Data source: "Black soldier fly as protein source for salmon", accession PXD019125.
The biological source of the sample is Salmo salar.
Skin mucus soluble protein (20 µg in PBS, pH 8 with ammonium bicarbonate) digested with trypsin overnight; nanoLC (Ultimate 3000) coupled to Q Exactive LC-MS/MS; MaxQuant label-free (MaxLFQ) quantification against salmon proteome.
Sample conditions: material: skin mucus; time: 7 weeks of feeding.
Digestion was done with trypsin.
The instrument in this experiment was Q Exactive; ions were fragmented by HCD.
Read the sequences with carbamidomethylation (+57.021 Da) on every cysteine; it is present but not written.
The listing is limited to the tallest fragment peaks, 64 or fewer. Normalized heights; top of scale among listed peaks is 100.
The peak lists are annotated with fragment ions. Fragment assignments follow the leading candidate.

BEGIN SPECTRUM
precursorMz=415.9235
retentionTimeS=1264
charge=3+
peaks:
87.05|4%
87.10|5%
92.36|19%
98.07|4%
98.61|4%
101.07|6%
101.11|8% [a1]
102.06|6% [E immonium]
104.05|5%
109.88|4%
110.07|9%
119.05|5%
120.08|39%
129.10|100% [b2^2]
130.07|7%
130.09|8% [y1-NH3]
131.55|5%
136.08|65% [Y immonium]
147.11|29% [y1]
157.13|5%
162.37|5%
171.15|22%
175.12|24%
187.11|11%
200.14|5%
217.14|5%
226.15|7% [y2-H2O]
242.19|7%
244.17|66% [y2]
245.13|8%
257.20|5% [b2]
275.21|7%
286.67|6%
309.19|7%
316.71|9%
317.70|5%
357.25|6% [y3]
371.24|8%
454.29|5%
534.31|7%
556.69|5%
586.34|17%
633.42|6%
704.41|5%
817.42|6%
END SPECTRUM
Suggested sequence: KKEIYNILPK
Certainty: probable
Chemical formula: C59H100N14O15
Error: -0.5 ppm
Matched intensity: 50%
Cleavages seen: 4 of 9
Measured neutral mass: 1244.749 Da